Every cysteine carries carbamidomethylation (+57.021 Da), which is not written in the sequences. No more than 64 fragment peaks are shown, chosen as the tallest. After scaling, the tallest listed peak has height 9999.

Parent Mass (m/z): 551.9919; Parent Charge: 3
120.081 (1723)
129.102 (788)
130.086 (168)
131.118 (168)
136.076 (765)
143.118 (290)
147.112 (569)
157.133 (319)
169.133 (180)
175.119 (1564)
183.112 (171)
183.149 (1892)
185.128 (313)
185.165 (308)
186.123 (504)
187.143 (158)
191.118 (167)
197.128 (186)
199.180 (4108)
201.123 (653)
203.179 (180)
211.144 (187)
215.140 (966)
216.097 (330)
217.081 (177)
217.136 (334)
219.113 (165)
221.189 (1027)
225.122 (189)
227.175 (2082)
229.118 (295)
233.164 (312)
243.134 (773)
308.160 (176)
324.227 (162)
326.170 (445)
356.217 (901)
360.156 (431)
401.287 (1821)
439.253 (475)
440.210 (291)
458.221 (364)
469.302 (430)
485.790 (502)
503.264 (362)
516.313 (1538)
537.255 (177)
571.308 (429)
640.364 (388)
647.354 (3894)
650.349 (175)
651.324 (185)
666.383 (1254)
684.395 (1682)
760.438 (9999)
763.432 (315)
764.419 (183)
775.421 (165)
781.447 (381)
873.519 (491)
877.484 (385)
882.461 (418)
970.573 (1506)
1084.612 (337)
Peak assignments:
175.119 y1
401.287 y3
516.313 y4
647.354 y5
760.438 y6
873.519 y7
970.573 y8
485.790 y8++
1084.612 y9
227.175 b2
356.217 b3
469.302 b4
684.395 b6
781.447 b7
666.383 b6-H2O
763.432 b7-H2O
764.419 b7-NH3
199.180 a2
183.149 int(PI-CO)
187.143 int(LT-CO)
197.128 int(LT-H2O)
201.123 int(DL-CO)
211.144 int(PI)
215.140 int(LT)
216.097 int(TN)
225.122 int(IE-H2O)
229.118 int(DL)
243.134 int(IE)
324.227 int(PIL)
360.156 int(LMD)
458.221 int(ELTN)
Interpretation: LIELTNPILMDLIR, probability 0.99
Modified residues: none
Elemental formula: C75H132N18O21S
Mass error: +0.2 ppm
Intensity explained: 76%
Backbone bonds with an ion: 11 of 13
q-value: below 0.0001

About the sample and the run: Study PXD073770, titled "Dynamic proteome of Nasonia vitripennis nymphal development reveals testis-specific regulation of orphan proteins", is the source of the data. Sample origin: Nasonia vitripennis. Digestion enzyme: trypsin. Analysis was carried out on Q Exactive HF.